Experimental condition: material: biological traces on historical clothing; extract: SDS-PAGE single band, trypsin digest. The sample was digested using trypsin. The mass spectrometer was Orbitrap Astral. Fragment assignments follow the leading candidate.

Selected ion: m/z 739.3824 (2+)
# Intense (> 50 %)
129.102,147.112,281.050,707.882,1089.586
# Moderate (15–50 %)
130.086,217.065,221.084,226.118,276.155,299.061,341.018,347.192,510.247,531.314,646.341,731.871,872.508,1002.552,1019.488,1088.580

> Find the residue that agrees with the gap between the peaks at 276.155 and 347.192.
Spacing 71.037 -> alanine (A), residue mass 71.037.

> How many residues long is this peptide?
Residue count: 13.

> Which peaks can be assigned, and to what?
129.102 y1-H2O, 130.086 y1-NH3, 147.112 y1, 276.155 y2, 347.192 y3, 531.314 y5, 646.341 y6, 872.508 y8, 1088.580 y10

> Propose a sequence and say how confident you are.
M(+15.99)NKSELIDAIAEK (secure, 99%)